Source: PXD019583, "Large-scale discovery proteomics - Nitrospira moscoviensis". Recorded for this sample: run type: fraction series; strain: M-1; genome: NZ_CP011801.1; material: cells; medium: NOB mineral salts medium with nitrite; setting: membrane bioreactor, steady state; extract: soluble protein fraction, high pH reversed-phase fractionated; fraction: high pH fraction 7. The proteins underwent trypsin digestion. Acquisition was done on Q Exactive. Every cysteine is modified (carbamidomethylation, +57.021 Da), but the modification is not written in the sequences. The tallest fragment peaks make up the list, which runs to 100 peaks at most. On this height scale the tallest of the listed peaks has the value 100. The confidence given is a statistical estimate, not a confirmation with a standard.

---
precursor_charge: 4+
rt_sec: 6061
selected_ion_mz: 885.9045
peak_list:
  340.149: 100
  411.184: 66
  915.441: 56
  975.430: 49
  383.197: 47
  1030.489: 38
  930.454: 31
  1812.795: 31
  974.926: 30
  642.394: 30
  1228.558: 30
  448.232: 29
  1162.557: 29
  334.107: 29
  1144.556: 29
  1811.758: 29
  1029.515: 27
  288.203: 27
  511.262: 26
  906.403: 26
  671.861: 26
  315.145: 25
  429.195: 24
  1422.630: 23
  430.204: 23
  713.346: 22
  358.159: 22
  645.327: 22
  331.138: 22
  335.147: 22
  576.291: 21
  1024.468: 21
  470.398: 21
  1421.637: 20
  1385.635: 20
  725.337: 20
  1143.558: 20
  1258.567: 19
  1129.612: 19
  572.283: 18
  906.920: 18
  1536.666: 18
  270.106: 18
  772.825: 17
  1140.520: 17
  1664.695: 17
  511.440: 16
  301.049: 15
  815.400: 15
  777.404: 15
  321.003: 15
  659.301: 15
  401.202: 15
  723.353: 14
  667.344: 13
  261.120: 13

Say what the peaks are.
335.147 (y2), 448.232 (y3), 576.291 (y4), 713.346 (y5), 915.441 (y7), 1030.489 (y8), 1143.558 (y9), 572.283 (y9++), 1258.567 (y10), 1421.637 (y11), 1536.666 (y12), 906.403 (y14++), 974.926 (y15++), 1024.468 (y16++), 1162.557 (y18++), 358.159 (b3), 429.195 (b4), 340.149 (b3-H2O), 411.184 (b4-H2O), 401.202 (a4), 315.145 (int WQ), 511.262 (int PVWQ), 975.430 (y15++ iso1), 1422.630 (y11 iso1)

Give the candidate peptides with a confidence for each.
EIDAMPVWQM(+15.99)YLVHFQDYDLDTTHQICR
Certainty: fairly high
Lower-ranked matches: EIDAM(+15.99)PVWQMYLVHFQDYDLDTTHQICR - very low